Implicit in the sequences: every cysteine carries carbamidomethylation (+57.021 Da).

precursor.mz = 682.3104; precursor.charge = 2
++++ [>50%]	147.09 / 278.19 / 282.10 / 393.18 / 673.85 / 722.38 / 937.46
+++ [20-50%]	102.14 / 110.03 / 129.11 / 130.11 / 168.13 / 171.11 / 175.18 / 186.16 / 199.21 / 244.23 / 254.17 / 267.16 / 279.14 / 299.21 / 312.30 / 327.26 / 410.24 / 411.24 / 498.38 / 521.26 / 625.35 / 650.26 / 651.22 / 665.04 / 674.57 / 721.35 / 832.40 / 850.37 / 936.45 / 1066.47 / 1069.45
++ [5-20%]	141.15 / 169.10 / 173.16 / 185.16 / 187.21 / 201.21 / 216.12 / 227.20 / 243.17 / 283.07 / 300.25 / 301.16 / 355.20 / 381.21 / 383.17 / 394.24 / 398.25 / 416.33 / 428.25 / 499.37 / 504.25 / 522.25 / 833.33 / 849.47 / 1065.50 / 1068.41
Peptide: QGLESQAEQDMK
Posterior probability: 0.99
Chemical formula: C54H90N16O23S
Calculated mass: 1362.6085 Da
Observed mass: 1362.606 Da
Order taken from the database: Q1-G2
Identified fragments: y2 (278.19); y1 (147.09); b3-NH3 (282.10); y3 (393.18); b2 (186.16); y8 (936.45); y1-H2O (129.11); y6 (721.35); b3 (299.21); y4 (521.26); b4-NH3 (411.24); y5 (650.26); b2-H2O (168.13); b10-NH3 (1069.45); b4-H2O (410.24); b6-H2O (625.35); y7-NH3 (832.40); y4-NH3 (504.25); b4 (428.25); y7 (849.47); y4 isotope (522.25); b10-H2O (1068.41); y9 (1065.50)

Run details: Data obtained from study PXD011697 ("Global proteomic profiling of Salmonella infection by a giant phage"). Sample conditions: organism: Salmonella enterica serovar Typhimurium; material: cells; medium: M9CA medium with glucose. Peptides were produced with trypsin as the protease. Instrument: Orbitrap Fusion Lumos. Expect fragment mass errors of up to 0.5 m/z.